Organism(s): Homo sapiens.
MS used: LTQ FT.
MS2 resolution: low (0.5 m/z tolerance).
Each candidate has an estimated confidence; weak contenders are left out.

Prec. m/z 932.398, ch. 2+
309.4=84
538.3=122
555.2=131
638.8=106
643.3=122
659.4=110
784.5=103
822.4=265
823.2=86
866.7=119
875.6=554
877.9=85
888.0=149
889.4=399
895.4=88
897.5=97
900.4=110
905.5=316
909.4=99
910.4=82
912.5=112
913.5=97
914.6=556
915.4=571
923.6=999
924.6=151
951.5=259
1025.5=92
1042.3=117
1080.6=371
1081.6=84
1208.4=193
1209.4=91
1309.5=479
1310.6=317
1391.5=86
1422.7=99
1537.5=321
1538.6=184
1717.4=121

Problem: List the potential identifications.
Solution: NPDDITQEEYGEFYK(ox)
Confidence: 99%
Other candidates: none in contention

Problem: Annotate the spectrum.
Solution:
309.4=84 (?)
538.3=122 (b5-NH3)
555.2=131 (b5)
638.8=106 (?)
643.3=122 (?)
659.4=110 (y5)
784.5=103 (b7)
822.4=265 (y6)
823.2=86 (y6 isotope)
866.7=119 (?)
875.6=554 (y14^2+)
877.9=85 (?)
888.0=149 (?)
889.4=399 (?)
895.4=88 (b8-H2O)
897.5=97 (?)
900.4=110 (?)
905.5=316 (?)
909.4=99 (?)
910.4=82 (?)
912.5=112 (?)
913.5=97 (?)
914.6=556 (?)
915.4=571 (?)
923.6=999 (p-H2O^2+)
924.6=151 (?)
951.5=259 (y7)
1025.5=92 (?)
1042.3=117 (b9)
1080.6=371 (y8)
1081.6=84 (y8 isotope)
1208.4=193 (y9)
1209.4=91 (y9 isotope)
1309.5=479 (y10)
1310.6=317 (y10 isotope)
1391.5=86 (b12)
1422.7=99 (y11)
1537.5=321 (y12)
1538.6=184 (?)
1717.4=121 (?)